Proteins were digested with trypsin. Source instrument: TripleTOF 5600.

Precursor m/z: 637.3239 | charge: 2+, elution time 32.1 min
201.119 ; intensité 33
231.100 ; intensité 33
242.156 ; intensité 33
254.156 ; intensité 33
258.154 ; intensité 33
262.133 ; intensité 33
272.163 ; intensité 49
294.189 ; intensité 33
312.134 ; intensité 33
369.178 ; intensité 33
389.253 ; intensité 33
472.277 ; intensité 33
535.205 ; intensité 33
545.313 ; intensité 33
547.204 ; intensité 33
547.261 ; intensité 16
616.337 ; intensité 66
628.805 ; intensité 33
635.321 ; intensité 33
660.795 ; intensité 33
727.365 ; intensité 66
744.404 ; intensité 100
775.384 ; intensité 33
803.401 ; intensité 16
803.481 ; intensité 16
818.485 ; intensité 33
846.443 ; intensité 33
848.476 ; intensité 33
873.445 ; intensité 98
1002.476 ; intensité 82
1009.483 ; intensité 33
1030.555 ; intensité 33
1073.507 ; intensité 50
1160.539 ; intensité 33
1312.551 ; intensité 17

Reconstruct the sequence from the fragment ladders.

With m/z 637.3239 and charge 2+, the precursor has a neutral mass of 1272.633 Da.

y series | from C-terminus | start H2O + H+ (19.018):
y(n) 545.313: +526.295 = unidentified residues
y(n) 616.337: +71.024 = A
y(n) 744.404: +128.067 = Q
y(n) 873.445: +129.041 = E
y(n) 1002.476: +129.031 = E
y(n) 1073.507: +71.031 = A
y(n) 1160.539: +87.032 = S
Delta (MH+ - last y): 113.10 = L/I

That gives LSAEEQA(526.295 Da); these steps do not settle the rest. Read L as L or I.

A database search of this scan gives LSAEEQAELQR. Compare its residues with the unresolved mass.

526.295: ELQR, 526.286 by calculation
The peptide's calculated mass is 1272.631 Da.

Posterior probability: 99%
Marked peaks: 744.404 y6, 873.445 y7, 1002.476 y8, 616.337 y5, 727.365 y6-17, 1073.507 y9, 272.163 b3, 545.313 y4, 628.805 prec-17^2, 1160.539 y10